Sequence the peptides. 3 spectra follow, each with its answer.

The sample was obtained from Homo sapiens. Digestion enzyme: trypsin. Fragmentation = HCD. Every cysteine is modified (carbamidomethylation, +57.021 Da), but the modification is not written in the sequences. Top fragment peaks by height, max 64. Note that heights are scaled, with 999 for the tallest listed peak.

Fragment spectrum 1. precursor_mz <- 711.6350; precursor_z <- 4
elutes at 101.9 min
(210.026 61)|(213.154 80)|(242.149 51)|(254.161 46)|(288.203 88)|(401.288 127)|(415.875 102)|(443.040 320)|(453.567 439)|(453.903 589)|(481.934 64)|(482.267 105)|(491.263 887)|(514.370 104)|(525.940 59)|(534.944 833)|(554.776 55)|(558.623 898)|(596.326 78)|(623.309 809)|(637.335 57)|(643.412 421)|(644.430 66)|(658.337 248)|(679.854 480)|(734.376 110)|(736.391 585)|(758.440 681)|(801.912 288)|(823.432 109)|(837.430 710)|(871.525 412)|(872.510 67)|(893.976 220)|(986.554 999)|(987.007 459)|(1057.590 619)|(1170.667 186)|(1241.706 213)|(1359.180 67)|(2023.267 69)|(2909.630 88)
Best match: RPDGQPATREHLLMALADLDELLIR (99%)
Formula: C123H207N37O38S | Precursor error: -0.5 ppm | Source protein: Basement membrane-specific heparan sulfate proteoglycan core protein (HSPG2, P98160) | Neutral mass: 2842.511 Da | Stretches of unproven order: R1-P2, D3-E10, I24-R25
Peak annotations: 986.55 = y8; 558.62 = b15+++; 491.26 = b13+++; 534.94 = b14+++; 623.31 = b11++; 837.43 = b15++; 758.44 = y6; 1057.59 = y9; 453.90 = b12+++ isotope; 736.39 = b13++; 679.85 = b12++; 987.01 = b18++; 453.57 = b12+++; 643.41 = y5; 871.53 = y7; 801.91 = b14++; 658.34 = b18+++; 893.98 = b16++; 1241.71 = y11; 1170.67 = y10; 401.29 = y3; 734.38 = b20+++; 514.37 = y4; 415.88 = b11+++; 288.20 = y2; 554.78 = b10++; 254.16 = b2

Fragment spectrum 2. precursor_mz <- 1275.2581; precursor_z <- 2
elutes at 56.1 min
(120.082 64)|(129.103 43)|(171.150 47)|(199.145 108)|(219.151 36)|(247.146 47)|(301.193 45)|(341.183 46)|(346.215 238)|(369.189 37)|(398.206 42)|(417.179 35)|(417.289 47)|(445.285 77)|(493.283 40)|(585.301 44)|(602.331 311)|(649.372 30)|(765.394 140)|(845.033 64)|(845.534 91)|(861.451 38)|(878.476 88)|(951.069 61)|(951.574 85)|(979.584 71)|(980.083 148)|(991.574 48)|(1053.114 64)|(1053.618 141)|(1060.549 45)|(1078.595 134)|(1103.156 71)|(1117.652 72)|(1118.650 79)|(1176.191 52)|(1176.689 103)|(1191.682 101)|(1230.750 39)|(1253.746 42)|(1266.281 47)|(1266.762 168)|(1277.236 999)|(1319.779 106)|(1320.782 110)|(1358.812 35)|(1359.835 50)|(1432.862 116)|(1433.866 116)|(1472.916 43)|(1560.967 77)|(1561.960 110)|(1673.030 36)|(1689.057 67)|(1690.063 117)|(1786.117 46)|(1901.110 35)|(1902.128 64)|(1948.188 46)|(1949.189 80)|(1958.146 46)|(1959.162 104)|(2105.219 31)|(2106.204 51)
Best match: VVFVFGPDKKLKLSILYPATTGR (99%)
Formula: C122H197N29O30 | Precursor error: +9.2 ppm | Source protein: Peroxiredoxin-6 (PRDX6, P30041) | Neutral mass: 2548.502 Da | Stretches of unproven order: P7-D8, P18-R23
Peak annotations: 602.33 = y6; 346.22 = b3; 1266.76 = precursor-NH3++; 980.08 = y18++ isotope; 1053.62 = y19++ isotope; 765.39 = y7; 1078.60 = y10; 1690.06 = y15 isotope; 1433.87 = y13 isotope; 1432.86 = y13; 1320.78 = y12 isotope; 1561.96 = y14 isotope; 199.15 = b2; 1319.78 = y12; 1959.16 = y18 isotope; 1176.69 = y21++ isotope; 1191.68 = y11; 845.53 = y15++ isotope; 878.48 = y8; 951.57 = y17++ isotope; 1949.19 = b17 isotope; 1118.65 = b10 isotope; 1560.97 = y14; 445.29 = b4; 1117.65 = b10; 979.58 = y18++; 1689.06 = y15; 1053.11 = y19++; 120.08 = imm F; 845.03 = y15++; 1902.13 = y17 isotope; 951.07 = y17++; 1176.19 = y21++; 991.57 = y9; 171.15 = a2; 247.15 = internal VF; 417.29 = a4; 341.18 = internal PDK; 1948.19 = b17; 1958.15 = y18; 585.30 = y6-NH3; 398.21 = internal GPDK; 493.28 = internal VFVF; 1230.75 = b11; 861.45 = b8; 219.15 = internal VF-CO; 1358.81 = b12; 1901.11 = y17; 417.18 = internal FGPD; 2105.22 = y19; 649.37 = b6

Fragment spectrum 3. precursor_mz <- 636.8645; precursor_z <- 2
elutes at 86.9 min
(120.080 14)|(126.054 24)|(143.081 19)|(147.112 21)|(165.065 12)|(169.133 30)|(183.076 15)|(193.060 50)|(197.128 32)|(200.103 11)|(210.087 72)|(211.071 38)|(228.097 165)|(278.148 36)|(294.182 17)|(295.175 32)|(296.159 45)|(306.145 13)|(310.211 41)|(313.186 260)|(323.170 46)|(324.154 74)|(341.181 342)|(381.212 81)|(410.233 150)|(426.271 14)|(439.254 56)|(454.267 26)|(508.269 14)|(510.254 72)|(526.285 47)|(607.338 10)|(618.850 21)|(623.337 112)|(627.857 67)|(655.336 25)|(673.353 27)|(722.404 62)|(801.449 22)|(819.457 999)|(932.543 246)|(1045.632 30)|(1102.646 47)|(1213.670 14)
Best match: (+42.01)-QGLLPVLESFK (99%)
Formula: C60H97N13O17 | Precursor error: +1.5 ppm | Source protein: Apolipoprotein A-I (APOA1, P02647) | Neutral mass: 1271.714 Da | Stretches of unproven order: none
Peak annotations: 819.46 = y7; 341.18 = b3; 313.19 = a3; 932.54 = y8; 228.10 = b2; 410.23 = y7++; 623.34 = y5; 381.21 = y3; 324.15 = b3-NH3; 510.25 = y4; 210.09 = b2-H2O; 627.86 = precursor-H2O++; 722.40 = y6; 439.25 = internal PVLE; 526.29 = internal PVLES; 1102.65 = y10; 323.17 = b3-H2O; 310.21 = internal LPV; 211.07 = b2-NH3; 197.13 = internal PV; 169.13 = internal PV-CO; 1045.63 = y9; 673.35 = internal PVLESF; 454.27 = b4; 801.45 = y7-H2O; 147.11 = y1; 143.08 = a1; 294.18 = y2; 120.08 = imm F; 426.27 = a4; 200.10 = a2